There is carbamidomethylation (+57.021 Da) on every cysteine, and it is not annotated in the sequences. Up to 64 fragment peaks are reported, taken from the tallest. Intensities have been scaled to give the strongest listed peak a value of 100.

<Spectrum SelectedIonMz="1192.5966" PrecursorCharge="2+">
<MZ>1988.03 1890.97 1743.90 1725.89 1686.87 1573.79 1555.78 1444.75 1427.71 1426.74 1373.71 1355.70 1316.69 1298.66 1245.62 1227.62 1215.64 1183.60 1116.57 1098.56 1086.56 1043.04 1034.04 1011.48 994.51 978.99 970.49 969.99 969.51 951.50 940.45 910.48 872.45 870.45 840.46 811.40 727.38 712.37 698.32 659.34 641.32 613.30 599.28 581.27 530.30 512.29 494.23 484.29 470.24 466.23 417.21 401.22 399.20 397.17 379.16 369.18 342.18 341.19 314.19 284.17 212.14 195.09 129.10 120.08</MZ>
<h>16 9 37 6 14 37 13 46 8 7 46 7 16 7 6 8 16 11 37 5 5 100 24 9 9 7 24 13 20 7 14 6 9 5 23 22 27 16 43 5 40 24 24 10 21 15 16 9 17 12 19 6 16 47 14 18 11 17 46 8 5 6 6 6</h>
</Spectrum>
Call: (pyro)-QTSPPFGLEAGTVFELKEEGHK
Confidence: 99%
Alternative assignments: nothing close
Modifications: cyclisation to pyroglutamate on the N-terminus
Calculated monoisotopic mass: 2383.1696 Da
Share of listed intensity explained: 76%
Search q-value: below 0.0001
Neutral mass: 2383.179 Da
Order not fixed by the main ion series: Q1-T2, H21-K22
Matched peaks:
- 1043.04: y19^2
- 397.17: b4
- 1373.71: y12
- 1444.75: y13
- 698.32: b7
- 1573.79: y14
- 1743.90: y16
- 1116.57: y9
- 727.38: y6
- 599.28: y5
- 1034.04: y19-H2O^2
- 840.46: y7
- 811.40: b8
- 969.51: y8
- 369.18: a4
- 341.19: y3
- 470.24: y4
- 494.23: b5
- 1316.69: y11
- 1215.64: y10
- 1988.03: y18
- 399.20: internal PPFG
- 512.29: internal PPFGL
- 379.16: b4-H2O
- 940.45: b9
- 1686.87: y15
- 1555.78: y14-H2O
- 466.23: a5
- 342.18: internal PPF
- 581.27: y5-H2O
- 872.45: y16^2
- 1011.48: b10
- 994.51: y18^2
- 1890.97: y17
- 284.17: y2
- 1427.71: y13-NH3
- 951.50: y8-H2O
- 1426.74: y13-H2O
- 1355.70: y12-H2O
- 1725.89: y16-H2O
- 195.09: internal GH
- 129.10: y1-H2O
- 120.08: immonium F
- 1098.56: y9-H2O
- 1086.56: y20^2

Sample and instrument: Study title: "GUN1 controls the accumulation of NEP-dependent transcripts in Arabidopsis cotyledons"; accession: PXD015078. The specimen is from Arabidopsis thaliana. Recorded for this sample: strain: Col-0; genotype: wild type; material: seedlings (cotyledons); treatment: none (no lincomycin); time: 6 days after sowing; extract: soluble protein fraction. Protein digestion was performed with trypsin. Acquisition instrument: Q Exactive.